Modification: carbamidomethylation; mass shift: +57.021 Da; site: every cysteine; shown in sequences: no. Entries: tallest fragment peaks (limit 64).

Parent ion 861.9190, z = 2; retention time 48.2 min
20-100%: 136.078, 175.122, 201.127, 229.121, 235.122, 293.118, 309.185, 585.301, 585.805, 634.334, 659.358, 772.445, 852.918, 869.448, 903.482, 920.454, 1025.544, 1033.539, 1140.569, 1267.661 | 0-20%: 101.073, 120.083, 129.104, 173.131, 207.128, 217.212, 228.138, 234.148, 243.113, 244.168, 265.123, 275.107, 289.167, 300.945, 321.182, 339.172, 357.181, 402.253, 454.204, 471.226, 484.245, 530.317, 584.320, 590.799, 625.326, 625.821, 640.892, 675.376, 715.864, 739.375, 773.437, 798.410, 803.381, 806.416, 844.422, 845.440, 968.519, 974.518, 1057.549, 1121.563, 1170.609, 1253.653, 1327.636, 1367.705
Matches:
1) EYYPHLNMGMQAIR (0.99)
Modified residues: none
Calculated mass: 1721.8018 Da
Error: +12.6 ppm
Bond coverage: 8 of 13
Observed mass: 1721.823 Da
Order taken from the database: E1-Y2, G9-I13
Peak identities:
imm(Q) 101.073
imm(Y) 136.078
y1 175.122
a2 265.123
b2-H2O 275.107
b2 293.118
y10 2+ 585.805
y11-NH3 2+ 625.821
y11 2+ 634.334
y6 675.376
y12 2+ 715.864
b6 803.381
y7 806.416
prec-H2O 2+ 852.918
y8 920.454
y9 1033.539
y10 1170.609
y11 1267.661

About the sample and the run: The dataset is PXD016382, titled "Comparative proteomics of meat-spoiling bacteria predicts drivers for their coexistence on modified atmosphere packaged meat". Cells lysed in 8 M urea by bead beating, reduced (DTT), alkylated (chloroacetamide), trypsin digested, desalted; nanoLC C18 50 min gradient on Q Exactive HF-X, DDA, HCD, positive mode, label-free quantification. The sample: material: bacterial cells; medium: meat simulation medium; time: exponential growth phase. The proteins underwent trypsin digestion. Instrument and fragmentation method: Q Exactive HF-X, HCD.